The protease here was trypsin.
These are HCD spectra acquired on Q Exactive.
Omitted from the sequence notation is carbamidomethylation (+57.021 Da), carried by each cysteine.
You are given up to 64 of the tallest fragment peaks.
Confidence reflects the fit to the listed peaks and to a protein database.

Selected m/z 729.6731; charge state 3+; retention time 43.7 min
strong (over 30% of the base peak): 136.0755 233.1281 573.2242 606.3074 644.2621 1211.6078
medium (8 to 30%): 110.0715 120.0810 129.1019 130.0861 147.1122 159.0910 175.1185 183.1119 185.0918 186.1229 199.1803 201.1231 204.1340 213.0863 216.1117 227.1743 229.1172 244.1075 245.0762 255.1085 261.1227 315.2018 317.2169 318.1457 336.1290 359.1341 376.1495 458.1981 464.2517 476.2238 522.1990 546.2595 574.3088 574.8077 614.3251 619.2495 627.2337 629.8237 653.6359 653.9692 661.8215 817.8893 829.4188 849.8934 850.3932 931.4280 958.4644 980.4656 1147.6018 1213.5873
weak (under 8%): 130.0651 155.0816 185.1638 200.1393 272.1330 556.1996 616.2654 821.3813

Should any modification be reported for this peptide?
Yep: oxidation on M16.

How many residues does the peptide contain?
Number of residues: 19.

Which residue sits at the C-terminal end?
That is lysine (K).

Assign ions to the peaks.
y1+ at 147.11 | y2+ at 204.13 | y3+ at 317.22 | y4+ at 464.25 | y7+ at 829.42 | y8+ at 958.46 | y11+ at 1211.61 | y11++ at 606.31 | y14++ at 821.38 | y15++ at 849.89 | y16++ at 931.43 | y17+++ at 653.64 | b2+ at 229.12 | b5+ at 546.26 | y1-H2O+ at 129.10 | y1-NH3+ at 130.09 | y2-H2O+ at 186.12 | y11-CH4SO+ at 1147.60 | y11-CH4SO++ at 574.31 | y12-H2O++ at 661.82 | y15-CH4SO++ at 817.89 | a2+ at 201.12 | PYG internal at 318.15 | GWD internal at 359.13 | DPY internal at 376.15 | YGWD internal at 522.20 | PYGWD internal at 619.25 | imm H at 110.07 | imm Y at 136.08 | imm W at 159.09 | y17+++ M+1 at 653.97 | y15++ M+1 at 850.39

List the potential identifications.
IDPYGWDEPGVEHEVM[Oxidation]LGK (confident, 99%)